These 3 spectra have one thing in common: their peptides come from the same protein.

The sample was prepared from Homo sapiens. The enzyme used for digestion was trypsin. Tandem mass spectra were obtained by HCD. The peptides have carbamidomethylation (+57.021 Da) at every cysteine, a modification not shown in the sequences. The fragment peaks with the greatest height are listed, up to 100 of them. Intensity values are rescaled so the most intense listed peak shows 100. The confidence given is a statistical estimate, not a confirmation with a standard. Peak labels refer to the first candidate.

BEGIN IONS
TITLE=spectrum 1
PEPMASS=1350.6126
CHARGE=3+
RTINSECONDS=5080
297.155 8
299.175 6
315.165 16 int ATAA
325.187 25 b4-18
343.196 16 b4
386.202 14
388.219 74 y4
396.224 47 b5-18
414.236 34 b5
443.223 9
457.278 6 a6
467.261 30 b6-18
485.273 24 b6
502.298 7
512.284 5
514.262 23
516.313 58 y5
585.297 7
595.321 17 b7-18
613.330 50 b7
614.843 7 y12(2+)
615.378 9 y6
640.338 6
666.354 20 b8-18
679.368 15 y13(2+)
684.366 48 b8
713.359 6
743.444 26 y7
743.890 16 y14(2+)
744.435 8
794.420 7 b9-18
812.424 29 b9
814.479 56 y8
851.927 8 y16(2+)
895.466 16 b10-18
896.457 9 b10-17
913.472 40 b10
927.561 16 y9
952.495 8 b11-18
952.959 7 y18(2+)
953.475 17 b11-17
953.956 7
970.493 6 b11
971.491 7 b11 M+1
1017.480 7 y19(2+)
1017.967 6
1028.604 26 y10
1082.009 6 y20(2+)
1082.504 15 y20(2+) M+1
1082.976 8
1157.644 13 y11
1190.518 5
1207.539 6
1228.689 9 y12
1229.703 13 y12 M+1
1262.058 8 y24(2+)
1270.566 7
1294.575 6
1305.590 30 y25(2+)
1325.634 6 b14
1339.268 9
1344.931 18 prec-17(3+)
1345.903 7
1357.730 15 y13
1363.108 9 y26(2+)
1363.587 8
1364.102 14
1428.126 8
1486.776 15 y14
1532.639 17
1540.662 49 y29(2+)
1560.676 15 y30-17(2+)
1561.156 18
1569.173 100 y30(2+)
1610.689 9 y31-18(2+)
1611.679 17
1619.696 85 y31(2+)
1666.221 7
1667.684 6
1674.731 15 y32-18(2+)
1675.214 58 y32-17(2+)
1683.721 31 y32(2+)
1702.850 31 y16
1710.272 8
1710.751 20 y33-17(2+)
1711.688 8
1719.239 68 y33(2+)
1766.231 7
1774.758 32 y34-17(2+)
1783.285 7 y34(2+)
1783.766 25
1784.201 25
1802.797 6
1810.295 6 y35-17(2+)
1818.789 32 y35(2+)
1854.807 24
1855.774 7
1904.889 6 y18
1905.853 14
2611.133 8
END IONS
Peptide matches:
1) AVATAAQAQTGPEEDSGSSEEESDSEEEAETLAQVKPSGK [confident]

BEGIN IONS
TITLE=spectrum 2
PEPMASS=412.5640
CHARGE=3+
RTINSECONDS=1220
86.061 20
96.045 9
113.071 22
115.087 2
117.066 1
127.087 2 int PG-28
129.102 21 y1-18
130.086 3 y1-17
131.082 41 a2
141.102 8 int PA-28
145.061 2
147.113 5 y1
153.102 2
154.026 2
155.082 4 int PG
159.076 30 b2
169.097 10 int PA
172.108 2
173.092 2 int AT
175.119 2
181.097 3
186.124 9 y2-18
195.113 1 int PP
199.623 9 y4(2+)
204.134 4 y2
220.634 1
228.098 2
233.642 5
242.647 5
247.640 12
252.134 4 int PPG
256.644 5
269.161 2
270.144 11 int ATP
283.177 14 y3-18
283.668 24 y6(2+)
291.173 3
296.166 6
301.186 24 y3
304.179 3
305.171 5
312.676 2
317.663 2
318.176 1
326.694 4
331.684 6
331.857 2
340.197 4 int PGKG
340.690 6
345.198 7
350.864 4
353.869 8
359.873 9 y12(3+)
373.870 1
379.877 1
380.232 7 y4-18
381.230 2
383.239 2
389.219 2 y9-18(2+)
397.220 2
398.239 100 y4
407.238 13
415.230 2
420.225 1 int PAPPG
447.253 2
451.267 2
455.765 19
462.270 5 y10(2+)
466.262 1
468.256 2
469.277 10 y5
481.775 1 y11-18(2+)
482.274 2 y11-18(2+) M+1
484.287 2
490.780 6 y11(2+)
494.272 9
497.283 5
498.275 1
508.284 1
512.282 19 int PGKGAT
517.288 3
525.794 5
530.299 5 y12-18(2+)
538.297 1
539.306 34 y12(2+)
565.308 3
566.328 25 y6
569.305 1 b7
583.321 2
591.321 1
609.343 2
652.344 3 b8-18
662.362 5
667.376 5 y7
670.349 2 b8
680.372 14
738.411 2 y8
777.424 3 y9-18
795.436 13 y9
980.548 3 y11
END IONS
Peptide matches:
1) GTPGKGATPAPPGK [confident]

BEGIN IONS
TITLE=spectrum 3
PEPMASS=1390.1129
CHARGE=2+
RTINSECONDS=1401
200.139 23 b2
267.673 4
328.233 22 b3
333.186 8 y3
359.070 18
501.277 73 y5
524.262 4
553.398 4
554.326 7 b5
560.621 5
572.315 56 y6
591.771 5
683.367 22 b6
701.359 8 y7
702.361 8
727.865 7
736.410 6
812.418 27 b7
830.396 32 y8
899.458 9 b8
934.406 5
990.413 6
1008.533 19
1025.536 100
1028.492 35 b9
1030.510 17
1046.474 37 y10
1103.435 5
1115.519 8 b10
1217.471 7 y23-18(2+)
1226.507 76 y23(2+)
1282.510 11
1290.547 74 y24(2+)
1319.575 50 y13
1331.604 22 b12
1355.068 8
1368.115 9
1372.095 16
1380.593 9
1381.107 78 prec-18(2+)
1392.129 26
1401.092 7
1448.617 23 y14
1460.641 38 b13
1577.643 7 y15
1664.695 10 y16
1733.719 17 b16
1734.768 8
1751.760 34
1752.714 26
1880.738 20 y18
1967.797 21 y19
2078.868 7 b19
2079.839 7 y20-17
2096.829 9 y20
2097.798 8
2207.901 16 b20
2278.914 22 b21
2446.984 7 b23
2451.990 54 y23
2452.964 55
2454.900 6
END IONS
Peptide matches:
1) AKKPEEESESSEEGSESEEEAPAGTR [confident]

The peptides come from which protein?
Treacle protein (TCOF1, Q13428).

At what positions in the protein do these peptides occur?
AKKPEEESESSEEGSESEEEAPAGTR (263-288), GTPGKGATPAPPGK (309-322), AVATAAQAQTGPEEDSGSSEEESDSEEEAETLAQVKPSGK (853-892).

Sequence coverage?
They cover 80 of 1488 residues (5%).